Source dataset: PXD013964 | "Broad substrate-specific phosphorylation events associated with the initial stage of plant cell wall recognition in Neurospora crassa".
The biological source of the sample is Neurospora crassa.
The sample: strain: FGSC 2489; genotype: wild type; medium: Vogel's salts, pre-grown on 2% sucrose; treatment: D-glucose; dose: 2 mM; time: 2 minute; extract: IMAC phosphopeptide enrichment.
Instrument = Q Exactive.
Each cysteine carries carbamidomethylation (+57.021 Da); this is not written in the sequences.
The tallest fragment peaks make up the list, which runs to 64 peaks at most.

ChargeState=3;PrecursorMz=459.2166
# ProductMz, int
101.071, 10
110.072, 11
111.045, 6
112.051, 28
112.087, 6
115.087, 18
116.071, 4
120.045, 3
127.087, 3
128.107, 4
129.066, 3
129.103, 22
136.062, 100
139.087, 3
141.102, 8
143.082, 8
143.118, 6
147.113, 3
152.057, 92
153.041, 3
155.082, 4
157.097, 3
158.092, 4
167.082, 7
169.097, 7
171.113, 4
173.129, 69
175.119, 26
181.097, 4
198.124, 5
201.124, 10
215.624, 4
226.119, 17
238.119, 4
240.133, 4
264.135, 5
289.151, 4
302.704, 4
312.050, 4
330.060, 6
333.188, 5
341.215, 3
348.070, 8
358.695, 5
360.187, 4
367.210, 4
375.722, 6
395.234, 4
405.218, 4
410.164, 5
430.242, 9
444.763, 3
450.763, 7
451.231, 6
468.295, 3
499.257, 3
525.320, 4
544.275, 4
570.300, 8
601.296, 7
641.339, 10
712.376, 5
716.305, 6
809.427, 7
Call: AATPQPAAAS[Phospho]PASR, 99%
Elemental formula: C54H91N18O22P | Precursor error: -1.0 ppm | Measured neutral mass: 1374.628 Da | Residues the ladder does not order: T3-S10, A12-S13
Fragment matches: y1 175.119, y3 333.188, y4 430.242, y4^2+ 215.624, b2 143.082, y1-NH3 158.092, y6-H3PO4 570.300, y7-H3PO4 641.339, y8-H3PO4 712.376, y9-H3PO4 809.427, y9-H3PO4^2+ 405.218, b3-H2O 226.119, b5-H2O 451.231, a2 115.087, internal PAA 240.133, Imm-Q 101.071, Imm-R-NH3 112.087